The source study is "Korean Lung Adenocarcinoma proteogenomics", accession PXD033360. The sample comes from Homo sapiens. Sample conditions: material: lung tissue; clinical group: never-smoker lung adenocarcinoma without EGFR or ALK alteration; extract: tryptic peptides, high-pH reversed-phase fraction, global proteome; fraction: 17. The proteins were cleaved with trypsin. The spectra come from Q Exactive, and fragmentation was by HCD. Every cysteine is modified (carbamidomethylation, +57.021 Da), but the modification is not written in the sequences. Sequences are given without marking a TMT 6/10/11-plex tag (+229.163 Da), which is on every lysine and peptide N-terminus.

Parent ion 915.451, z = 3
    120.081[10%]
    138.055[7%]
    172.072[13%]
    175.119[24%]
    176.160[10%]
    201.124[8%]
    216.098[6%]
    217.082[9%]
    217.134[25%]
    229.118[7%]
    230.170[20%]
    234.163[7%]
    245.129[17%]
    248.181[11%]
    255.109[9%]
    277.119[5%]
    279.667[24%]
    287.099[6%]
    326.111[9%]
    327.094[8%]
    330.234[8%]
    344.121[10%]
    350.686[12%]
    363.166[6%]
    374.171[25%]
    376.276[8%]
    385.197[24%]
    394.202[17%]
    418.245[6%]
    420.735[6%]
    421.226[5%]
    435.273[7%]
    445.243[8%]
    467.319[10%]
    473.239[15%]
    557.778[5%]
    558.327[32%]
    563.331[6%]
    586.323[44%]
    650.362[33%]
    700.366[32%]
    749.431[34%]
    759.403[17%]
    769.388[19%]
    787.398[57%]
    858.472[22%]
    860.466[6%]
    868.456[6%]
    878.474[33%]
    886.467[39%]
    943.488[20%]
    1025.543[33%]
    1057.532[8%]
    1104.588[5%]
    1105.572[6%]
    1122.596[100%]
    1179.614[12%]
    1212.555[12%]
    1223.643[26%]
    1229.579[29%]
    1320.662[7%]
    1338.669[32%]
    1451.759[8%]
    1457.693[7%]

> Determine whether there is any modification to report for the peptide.
Yes. To report: oxidation on M1.

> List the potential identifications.
M(ox)CINSVGNGDIDTPFEVSQFLR (90%)

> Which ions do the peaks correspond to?
y1 175.119, y3 435.273, y4 563.331, y5 650.362, y6 749.431, y7 878.474, y8 1025.543, y9 1122.596, y10 1223.643, y11 1338.669, y12 1451.759, y3-NH3 418.245, y7-H2O 860.466, y9-H2O 1104.588, y9-NH3 1105.572, y11-H2O 1320.662, b2-CH4SO 473.239, b3-CH4SO 586.323, b4-CH4SO 700.366, b5-CH4SO 787.398, b6-CH4SO 886.467, b7-CH4SO 943.488, b8-CH4SO 1057.532, b10-CH4SO 1229.579, b12-CH4SO 1457.693, internal-NGD 287.099, internal-GNGD 344.121, internal-SQF 363.166, internal-PFE 374.171, immonium F 120.081, intact tag 230.170

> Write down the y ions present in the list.
y1, y3, y4, y5, y6, y7, y8, y9, y10, y11 and y12.